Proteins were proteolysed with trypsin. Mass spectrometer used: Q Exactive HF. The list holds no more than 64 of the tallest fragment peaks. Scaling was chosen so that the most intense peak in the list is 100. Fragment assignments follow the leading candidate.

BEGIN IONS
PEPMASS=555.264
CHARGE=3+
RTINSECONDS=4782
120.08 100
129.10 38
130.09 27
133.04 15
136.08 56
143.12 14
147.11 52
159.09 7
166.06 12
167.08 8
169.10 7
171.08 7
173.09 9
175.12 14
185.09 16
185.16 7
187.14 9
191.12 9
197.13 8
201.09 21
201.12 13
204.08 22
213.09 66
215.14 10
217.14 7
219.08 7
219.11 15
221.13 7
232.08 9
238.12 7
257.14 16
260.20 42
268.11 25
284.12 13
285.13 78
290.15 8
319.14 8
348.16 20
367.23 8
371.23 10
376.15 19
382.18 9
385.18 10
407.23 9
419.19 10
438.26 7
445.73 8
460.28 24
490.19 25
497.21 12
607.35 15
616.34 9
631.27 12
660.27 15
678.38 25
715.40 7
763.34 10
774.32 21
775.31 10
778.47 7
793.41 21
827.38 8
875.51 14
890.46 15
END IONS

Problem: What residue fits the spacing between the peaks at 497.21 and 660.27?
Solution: A difference of 163.06 is observed; it matches tyrosine (Y), residue mass 163.06.

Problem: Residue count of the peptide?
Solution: Residue count: 14.

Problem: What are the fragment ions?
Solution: y1 (147.11), y2 (260.20), y4 (460.28), y5 (607.35), y6 (678.38), y7 (793.41), y8 (890.46), y8(2+) (445.73), b2 (285.13), b4 (497.21), b5 (660.27), b6 (774.32), y1-H2O (129.10), y1-NH3 (130.09), y3-H2O (371.23), a2 (257.14), internal AE-CO (173.09), internal PD-CO (185.09), internal AF-CO (191.12), internal AE (201.09), internal PD (213.09), internal AF (219.11), internal PDA (284.12), internal AFA (290.15), internal FAE (348.16), internal PDY (376.15), internal AFAE (419.19), internal PDYN (490.19), internal PDAFAE (631.27), Imm-F (120.08), Imm-Y (136.08)

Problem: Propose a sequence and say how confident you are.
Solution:
* FHPDYNPDAFAEIK | 0.99

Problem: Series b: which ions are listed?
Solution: b2, b4, b5 and b6.

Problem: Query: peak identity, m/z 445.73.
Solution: The annotation at m/z 445.73 is y8(2+), which stands for the last 8 residues (PDAFAEIK), charge 2+.